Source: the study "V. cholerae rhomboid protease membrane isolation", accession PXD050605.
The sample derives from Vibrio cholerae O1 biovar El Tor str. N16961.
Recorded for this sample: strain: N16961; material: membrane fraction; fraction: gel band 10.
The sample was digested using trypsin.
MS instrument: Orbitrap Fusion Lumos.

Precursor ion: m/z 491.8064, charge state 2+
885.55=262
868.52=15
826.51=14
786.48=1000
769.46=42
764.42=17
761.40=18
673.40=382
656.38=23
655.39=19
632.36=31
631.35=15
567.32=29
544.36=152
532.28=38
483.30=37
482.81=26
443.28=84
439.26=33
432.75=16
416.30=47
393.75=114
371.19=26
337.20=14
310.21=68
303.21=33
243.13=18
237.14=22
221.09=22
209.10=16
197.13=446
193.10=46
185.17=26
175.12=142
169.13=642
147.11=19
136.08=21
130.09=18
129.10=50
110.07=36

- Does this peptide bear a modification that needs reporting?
  No, none.

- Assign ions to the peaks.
  175.12,y_1
303.21,y_2
416.30,y_3
544.36,y_4
673.40,y_5
337.20,y_5(2+)
786.48,y_6
393.75,y_6(2+)
885.55,y_7
443.28,y_7(2+)
197.13,b_2
310.21,b_3
439.26,b_4
567.32,b_5
655.39,y_5-18
656.38,y_5-17
769.46,y_6-17
868.52,y_7-17
169.13,a_2
482.81,p-18(2+)
243.13,int. IE
371.19,int. IEQ

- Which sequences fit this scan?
  * PVIEQIKR (confidence 99%)

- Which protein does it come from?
  Small ribosomal subunit protein uS8 (rpsH, Q9KNZ8), residues 70 to 77.